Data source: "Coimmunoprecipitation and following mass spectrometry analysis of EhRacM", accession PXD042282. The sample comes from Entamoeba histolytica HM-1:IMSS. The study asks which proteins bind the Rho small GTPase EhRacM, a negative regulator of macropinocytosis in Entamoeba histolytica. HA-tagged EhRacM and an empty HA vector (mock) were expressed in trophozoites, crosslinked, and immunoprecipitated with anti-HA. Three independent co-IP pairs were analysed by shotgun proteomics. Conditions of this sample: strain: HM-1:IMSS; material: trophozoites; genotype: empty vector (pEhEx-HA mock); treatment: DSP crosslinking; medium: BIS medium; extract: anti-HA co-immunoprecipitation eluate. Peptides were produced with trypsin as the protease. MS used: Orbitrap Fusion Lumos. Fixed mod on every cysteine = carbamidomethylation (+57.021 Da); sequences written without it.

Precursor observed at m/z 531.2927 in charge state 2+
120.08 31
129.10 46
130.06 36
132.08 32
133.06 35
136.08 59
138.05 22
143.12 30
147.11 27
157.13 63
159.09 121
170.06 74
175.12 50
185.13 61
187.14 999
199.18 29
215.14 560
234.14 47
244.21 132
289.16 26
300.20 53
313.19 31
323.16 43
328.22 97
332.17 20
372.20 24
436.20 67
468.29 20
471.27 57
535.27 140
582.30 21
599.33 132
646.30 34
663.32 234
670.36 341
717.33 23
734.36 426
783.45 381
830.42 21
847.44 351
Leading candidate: TLLAQVM(+15.99)NR [0.99]
Modifications: oxidation on M7 | Formula: C44H80N14O14S | Theoretical neutral mass: 1060.5699 Da | Precursor error: +0.9 ppm | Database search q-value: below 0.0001 | Organism: Entamoeba histolytica | Observed mass: 1060.571 Da | Order not shown by the fragments: T1-L2
Fragment ions:
120.08 31 none
129.10 46 none
130.06 36 none
132.08 32 none
133.06 35 none
136.08 59 none
138.05 22 none
143.12 30 none
147.11 27 none
157.13 63 int. LA-CO
159.09 121 none
170.06 74 none
175.12 50 y1
185.13 61 int. LA
187.14 999 a2
199.18 29 none
215.14 560 b2
234.14 47 none
244.21 132 none
289.16 26 y2
300.20 53 none
313.19 31 int. LAQ
323.16 43 none
328.22 97 b3
332.17 20 y5^2
372.20 24 y3-CH4SO
436.20 67 y3
468.29 20 none
471.27 57 y4-CH4SO
535.27 140 y4
582.30 21 none
599.33 132 y5-CH4SO
646.30 34 y5-NH3
663.32 234 y5
670.36 341 y6-CH4SO
717.33 23 y6-NH3
734.36 426 y6
783.45 381 y7-CH4SO
830.42 21 y7-NH3
847.44 351 y7